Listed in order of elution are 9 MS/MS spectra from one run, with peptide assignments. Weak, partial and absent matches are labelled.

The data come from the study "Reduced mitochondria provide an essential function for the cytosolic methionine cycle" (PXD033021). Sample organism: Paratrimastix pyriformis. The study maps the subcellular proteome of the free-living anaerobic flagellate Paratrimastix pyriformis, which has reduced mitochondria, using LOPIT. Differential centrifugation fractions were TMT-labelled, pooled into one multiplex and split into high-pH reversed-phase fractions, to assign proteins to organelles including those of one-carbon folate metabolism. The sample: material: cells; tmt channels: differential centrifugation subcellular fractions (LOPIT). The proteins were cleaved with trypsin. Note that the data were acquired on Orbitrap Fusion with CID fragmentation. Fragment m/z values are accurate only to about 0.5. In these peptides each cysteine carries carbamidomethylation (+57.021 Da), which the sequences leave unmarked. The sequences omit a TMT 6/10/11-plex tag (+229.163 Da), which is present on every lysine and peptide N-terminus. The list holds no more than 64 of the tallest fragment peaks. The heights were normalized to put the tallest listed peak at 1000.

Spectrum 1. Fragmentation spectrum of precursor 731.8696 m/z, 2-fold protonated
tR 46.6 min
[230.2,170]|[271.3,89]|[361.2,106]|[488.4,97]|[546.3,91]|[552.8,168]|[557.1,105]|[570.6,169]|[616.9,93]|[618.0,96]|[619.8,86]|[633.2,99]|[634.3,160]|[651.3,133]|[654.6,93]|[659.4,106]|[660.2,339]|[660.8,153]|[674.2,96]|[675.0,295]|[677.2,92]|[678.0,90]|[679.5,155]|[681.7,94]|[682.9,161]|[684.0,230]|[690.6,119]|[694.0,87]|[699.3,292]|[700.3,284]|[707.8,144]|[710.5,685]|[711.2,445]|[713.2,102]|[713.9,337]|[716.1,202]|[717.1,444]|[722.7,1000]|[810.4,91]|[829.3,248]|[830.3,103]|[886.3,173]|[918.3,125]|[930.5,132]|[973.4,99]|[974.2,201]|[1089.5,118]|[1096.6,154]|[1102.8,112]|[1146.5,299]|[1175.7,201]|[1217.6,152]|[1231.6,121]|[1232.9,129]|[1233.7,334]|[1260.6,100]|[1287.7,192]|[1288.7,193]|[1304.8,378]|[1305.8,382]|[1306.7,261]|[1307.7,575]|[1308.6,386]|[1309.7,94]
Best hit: HCAIVYEEGR
Conf.: likely
Peaks accounted for: 722.7 p-H2O(2+), 711.2 b(4), 1288.7 b(9), 1096.6 y(9), 1231.6 b(8), 361.2 y(3), 973.4 b(6), 810.4 b(5)

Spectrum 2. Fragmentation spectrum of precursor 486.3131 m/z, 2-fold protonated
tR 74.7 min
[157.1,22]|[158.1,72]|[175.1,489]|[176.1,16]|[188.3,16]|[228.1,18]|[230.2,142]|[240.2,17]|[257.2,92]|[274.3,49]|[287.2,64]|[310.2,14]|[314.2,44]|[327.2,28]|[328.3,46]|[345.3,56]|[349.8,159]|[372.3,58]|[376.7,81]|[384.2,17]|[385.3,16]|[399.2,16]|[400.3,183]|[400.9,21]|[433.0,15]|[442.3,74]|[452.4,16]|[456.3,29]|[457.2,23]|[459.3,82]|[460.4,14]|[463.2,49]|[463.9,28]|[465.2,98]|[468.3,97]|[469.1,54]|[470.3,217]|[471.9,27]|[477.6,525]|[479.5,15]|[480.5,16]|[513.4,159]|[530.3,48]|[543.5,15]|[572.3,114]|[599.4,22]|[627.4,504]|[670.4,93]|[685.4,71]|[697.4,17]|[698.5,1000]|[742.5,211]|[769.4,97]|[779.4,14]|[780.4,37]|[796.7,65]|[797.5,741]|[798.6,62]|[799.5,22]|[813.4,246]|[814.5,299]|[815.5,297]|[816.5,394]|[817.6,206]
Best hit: GLLNAVR
Conf.: very likely
PTMs: only the fixed ones | Elemental formula: C40[13C]4H79N12[15N]O11 | Explained intensity: 59% | Backbone bonds with an ion: 6 of 6 | Protein's organism: Paratrimastix pyriformis
Peaks accounted for: 698.5 b(5), 797.5 b(6), 477.6 p-H2O(2+), 627.4 b(4), 175.1 y(1), 400.3 b(2), 513.4 b(3), 230.2 y(4)(2+), 572.3 y(5), 257.2 y(2)-NH3, 459.3 y(4), 442.3 y(4)-NH3, 158.1 y(1)-NH3, 685.4 y(6), 287.2 b(1), 798.6 b(6) isotope, 372.3 a(2), 345.3 y(3), 274.3 y(2), 780.4 b(6)-NH3, 327.2 y(3)-H2O, 599.4 a(4), 157.1 y(1)-H2O, 460.4 y(4) isotope

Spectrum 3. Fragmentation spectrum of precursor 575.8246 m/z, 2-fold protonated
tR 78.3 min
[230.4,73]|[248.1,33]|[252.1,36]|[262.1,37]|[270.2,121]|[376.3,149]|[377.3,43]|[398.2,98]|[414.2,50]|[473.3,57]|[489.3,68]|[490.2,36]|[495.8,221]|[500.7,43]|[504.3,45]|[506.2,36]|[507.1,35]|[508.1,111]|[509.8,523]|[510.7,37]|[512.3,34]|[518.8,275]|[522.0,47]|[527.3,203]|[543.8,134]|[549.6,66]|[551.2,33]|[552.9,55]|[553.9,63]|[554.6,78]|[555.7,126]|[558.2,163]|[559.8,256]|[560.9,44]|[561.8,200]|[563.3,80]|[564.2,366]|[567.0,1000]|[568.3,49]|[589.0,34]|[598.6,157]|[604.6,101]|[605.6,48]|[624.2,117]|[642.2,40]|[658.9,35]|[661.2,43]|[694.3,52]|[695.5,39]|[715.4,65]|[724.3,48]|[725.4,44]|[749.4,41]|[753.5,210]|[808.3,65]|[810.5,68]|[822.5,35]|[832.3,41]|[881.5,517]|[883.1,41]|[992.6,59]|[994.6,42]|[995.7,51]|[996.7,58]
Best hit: unidentified

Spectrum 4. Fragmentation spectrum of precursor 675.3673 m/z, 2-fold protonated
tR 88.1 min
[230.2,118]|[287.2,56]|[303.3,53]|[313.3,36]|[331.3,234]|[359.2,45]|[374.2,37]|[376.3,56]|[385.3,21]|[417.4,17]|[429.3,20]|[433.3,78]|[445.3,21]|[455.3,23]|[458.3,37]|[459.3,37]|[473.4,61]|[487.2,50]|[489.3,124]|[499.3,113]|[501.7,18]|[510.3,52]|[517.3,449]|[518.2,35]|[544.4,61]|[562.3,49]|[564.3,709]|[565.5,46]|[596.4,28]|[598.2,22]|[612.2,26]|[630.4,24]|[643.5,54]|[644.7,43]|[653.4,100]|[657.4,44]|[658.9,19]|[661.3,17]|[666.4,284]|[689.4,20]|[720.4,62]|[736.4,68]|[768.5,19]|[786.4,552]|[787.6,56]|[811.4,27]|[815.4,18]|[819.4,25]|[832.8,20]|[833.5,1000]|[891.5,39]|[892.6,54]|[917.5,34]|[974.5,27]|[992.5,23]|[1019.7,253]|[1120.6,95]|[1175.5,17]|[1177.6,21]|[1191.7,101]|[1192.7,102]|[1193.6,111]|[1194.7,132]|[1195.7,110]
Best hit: TWPGDMGK
Conf.: very likely
PTMs: only the fixed ones | Elemental formula: C55[13C]8H98N12[15N]2O16S | Explained intensity: 70% | Backbone bonds with an ion: 6 of 7 | Protein's organism: Paratrimastix pyriformis
Peaks accounted for: 833.5 y(6), 564.3 y(3), 786.4 b(5), 517.3 b(2), 666.4 p-H2O(2+), 1019.7 y(7), 331.3 b(1), 489.3 a(2), 499.3 b(2)-H2O, 653.4 b(4)-H2O, 433.3 y(2), 736.4 y(5), 376.3 y(1), 643.5 a(4), 303.3 a(1), 510.3 y(7)(2+), 565.5 y(3) isotope, 359.2 y(1)-NH3, 518.2 b(2) isotope, 917.5 b(6), 596.4 b(3)-H2O, 974.5 b(7), 768.5 b(5)-H2O, 815.4 y(6)-H2O

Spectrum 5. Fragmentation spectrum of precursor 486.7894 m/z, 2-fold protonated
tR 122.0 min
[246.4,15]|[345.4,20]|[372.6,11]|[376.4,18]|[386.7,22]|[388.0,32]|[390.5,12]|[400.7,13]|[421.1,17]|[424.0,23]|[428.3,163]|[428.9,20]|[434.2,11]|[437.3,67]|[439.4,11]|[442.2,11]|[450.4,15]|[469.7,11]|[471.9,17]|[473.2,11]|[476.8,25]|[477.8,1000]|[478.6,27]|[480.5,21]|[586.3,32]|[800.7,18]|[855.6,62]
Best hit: none found

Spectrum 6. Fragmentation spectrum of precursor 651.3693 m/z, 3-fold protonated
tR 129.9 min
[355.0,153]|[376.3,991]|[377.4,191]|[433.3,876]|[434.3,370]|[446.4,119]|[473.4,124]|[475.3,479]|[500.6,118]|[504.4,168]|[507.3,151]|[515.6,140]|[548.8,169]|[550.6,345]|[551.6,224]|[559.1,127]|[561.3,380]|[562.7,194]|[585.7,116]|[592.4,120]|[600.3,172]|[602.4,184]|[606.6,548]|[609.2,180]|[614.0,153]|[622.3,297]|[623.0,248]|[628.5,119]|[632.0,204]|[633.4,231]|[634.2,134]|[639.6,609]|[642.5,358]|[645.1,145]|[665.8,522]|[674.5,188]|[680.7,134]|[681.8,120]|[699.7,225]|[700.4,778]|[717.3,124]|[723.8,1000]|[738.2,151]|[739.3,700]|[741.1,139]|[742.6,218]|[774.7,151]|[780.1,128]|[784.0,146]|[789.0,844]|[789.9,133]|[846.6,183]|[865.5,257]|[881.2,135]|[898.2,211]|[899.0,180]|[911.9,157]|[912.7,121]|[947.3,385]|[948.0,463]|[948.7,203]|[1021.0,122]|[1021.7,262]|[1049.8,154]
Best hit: LINCATEADLFVK
Conf.: likely
Peaks accounted for: 376.3 y(1), 789.0 b(12)(2+), 739.3 b(11)(2+), 665.8 b(10)(2+), 475.3 y(2), 622.3 y(3), 377.4 y(1) isotope, 609.2 b(9)(2+)

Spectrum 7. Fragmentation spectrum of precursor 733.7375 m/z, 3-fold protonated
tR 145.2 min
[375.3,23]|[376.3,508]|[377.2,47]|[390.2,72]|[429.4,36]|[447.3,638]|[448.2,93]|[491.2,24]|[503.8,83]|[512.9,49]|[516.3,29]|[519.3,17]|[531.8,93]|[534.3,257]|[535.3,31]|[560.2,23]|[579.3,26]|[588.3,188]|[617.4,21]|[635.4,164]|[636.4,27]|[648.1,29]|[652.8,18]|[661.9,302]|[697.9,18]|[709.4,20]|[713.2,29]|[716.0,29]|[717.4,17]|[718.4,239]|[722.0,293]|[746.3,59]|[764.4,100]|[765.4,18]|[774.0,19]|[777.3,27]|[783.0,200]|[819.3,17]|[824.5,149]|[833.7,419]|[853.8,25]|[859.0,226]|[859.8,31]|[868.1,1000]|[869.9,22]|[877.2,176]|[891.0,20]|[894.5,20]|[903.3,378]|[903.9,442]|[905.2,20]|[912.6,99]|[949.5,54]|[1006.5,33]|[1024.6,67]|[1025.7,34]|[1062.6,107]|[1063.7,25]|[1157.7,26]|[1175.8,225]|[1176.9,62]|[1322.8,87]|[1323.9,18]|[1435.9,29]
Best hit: unidentified

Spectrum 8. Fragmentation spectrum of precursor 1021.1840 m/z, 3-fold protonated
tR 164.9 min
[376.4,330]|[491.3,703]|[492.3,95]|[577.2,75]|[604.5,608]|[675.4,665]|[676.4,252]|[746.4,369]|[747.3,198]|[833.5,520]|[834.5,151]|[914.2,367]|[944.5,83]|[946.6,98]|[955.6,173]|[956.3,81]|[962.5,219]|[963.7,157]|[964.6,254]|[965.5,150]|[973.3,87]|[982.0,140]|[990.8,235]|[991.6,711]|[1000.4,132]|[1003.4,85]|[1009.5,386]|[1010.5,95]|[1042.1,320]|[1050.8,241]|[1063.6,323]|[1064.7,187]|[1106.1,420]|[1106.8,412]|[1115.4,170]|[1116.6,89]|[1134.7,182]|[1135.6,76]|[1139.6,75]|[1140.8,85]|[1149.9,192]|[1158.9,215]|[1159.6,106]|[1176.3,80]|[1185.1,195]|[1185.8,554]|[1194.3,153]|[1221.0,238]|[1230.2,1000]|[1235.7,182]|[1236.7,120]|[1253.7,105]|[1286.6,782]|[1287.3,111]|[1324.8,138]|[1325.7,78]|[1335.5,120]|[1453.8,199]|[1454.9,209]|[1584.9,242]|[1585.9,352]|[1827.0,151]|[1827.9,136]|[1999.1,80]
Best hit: unassigned

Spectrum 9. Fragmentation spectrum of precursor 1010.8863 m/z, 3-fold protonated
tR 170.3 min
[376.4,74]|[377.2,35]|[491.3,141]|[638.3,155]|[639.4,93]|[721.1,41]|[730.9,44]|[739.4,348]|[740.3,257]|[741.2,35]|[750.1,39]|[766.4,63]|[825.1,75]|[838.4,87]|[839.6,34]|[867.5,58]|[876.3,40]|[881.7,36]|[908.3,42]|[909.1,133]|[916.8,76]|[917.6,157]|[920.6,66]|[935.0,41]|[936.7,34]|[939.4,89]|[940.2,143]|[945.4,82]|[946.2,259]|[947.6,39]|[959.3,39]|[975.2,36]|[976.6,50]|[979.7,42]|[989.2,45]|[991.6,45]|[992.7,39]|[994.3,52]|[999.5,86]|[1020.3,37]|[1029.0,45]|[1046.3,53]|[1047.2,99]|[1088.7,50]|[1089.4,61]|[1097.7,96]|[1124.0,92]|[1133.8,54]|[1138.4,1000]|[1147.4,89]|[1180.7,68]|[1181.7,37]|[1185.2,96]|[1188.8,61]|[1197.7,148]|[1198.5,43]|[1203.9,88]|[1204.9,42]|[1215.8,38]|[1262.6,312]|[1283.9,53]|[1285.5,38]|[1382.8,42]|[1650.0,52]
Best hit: GYDLAGNVLASTSAVTTGLATVTFDK
Conf.: very likely
PTMs: only the fixed ones | Elemental formula: C129[13C]8H222N30[15N]2O44 | Explained intensity: 24% | Backbone bonds with an ion: 10 of 25 | Protein's organism: Paratrimastix pyriformis
Peaks accounted for: 739.4 y(4), 638.3 y(3), 491.3 y(2), 1124.0 y(8), 939.4 y(6), 838.4 y(5), 945.4 b(18)-H2O(2+), 825.1 b(15)(2+), 376.4 y(1), 1180.7 y(9), 920.6 b(7), 766.4 b(14)-H2O(2+), 730.9 b(13)-H2O(2+), 1382.8 y(11), 1181.7 y(9) isotope